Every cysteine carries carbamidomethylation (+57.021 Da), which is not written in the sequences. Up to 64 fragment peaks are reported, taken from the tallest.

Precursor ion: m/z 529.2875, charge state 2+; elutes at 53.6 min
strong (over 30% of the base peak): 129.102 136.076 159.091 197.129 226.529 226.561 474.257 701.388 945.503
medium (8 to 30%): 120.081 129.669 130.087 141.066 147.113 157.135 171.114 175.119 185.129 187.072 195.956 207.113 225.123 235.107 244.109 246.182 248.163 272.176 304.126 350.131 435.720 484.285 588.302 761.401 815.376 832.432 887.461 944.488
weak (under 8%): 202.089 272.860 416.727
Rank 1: LGWLNPETK 0.99
Precursor mass error: +0.0 ppm
Bonds covered: 7 of 8
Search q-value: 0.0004
Precursor neutral mass: 1056.560 Da
Assigned peaks: 159.091 (imm. W) | 474.257 (y4) | 129.102 (y1-H2O) | 701.388 (y6) | 588.302 (y5) | 944.488 (y8) | 147.113 (y1) | 130.087 (y1-NH3) | 435.720 (y7-NH3++) | 248.163 (y2) | 887.461 (y7) | 171.114 (b2)

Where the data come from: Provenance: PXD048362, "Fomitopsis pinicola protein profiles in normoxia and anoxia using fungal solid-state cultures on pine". The sample was prepared from Fomitopsis pinicola. Enzymatic digestion was performed using trypsin. For these measurements the instrument was Orbitrap Exploris 480.